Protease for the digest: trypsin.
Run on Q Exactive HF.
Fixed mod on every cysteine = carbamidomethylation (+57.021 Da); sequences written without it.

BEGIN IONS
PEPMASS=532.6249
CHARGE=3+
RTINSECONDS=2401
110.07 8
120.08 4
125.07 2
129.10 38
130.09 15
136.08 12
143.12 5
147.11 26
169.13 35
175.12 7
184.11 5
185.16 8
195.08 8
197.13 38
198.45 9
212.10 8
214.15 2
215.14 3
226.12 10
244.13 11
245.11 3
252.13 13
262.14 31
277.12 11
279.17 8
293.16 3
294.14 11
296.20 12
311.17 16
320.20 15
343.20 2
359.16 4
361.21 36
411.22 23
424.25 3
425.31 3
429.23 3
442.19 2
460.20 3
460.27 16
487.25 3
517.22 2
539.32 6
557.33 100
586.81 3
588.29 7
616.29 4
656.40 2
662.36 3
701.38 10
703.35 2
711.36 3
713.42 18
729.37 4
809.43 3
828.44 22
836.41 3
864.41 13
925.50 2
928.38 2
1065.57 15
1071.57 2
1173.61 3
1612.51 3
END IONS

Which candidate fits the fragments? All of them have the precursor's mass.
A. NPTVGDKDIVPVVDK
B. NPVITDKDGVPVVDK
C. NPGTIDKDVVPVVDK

B fits best.

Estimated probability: 99%
Assignments: 557.33: y5 | 129.10: y1-H2O | 197.13: PV internal | 361.21: y3 | 169.13: PV-CO internal | 262.14: y2 | 147.11: y1 | 411.22: PVVD internal | 828.44: y8 | 713.42: y7 | 311.17: b3 | 460.27: y4 | 130.09: y1-NH3 | 296.20: VPV internal | 294.14: b3-NH3 | 244.13: y2-H2O | 195.08: b2-NH3 | 212.10: b2 | 279.17: y5 2+ | 539.32: y5-H2O | 184.11: a2 | 359.16: DKD internal | 424.25: b4 | 460.20: TDKD internal | 586.81: y11 2+ | 293.16: b3-H2O | 215.14: IT internal | 245.11: y2-NH3 | 429.23: y12 3+ | 1071.57: y10 | 656.40: y6 | 343.20: y3-H2O